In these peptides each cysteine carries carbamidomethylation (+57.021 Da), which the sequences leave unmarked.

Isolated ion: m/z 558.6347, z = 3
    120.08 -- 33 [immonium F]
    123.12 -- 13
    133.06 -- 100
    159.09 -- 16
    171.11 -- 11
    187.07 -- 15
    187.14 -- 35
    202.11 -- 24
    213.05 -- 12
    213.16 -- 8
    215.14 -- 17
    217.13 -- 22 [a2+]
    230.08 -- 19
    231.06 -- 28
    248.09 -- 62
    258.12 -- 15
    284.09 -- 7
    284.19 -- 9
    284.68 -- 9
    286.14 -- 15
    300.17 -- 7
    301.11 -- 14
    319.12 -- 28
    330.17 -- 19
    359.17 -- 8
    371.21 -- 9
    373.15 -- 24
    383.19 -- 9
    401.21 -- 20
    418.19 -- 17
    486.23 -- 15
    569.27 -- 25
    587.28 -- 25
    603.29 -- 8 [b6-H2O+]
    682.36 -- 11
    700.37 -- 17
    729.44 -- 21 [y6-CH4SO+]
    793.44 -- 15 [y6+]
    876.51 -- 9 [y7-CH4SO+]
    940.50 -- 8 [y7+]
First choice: PFGFATIFPVKFM(ox)R, 60%
Neutral mass: 1672.882 Da

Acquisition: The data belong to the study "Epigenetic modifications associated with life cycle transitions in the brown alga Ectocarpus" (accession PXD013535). In terms of species, the sample is from Ectocarpus siliculosus. Sample conditions: strain: Ec32; material: histones from isolated nuclei; extract: acid-extracted histones, SDS-PAGE gel band, protease digest. The digestion used trypsin. Instrument: Q Exactive HF-X (fragmentation by HCD).